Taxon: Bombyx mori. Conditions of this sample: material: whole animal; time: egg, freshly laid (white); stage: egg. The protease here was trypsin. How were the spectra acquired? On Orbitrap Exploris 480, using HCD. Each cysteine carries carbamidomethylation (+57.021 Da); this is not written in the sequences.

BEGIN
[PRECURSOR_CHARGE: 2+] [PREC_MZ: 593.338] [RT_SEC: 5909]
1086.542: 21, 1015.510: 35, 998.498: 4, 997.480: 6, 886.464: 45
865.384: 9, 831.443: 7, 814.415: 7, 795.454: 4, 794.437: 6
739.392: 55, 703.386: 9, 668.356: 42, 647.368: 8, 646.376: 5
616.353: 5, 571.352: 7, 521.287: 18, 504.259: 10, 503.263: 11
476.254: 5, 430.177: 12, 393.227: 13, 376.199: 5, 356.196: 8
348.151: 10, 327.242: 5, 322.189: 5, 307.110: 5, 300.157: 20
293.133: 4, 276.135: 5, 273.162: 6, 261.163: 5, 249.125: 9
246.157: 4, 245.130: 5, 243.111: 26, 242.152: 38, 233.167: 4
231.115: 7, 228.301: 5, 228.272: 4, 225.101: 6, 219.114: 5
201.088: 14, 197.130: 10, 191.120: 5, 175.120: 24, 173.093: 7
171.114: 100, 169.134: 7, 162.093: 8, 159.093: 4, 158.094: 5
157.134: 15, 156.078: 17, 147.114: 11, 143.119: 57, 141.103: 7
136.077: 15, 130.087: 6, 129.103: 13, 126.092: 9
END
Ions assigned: a2+ (143.12), y1+ (156.08), b2+ (171.11), y2-H2O+ (225.10), b3+ (242.15), y2+ (243.11), y3+ (356.20), internal-QSIF (476.25), y4+ (503.26), y5+ (616.35), y6+ (703.39), y7-NH3+ (814.42), y7+ (831.44)
Rank 1: VAAIQSIFISH [0.99]
Modifications: none
Elemental formula: C55H88N14O15
Calculated mass: 1184.6554 Da
Matched intensity: 34%
Backbone bonds with an ion: 9 of 10
Measured neutral mass: 1184.661 Da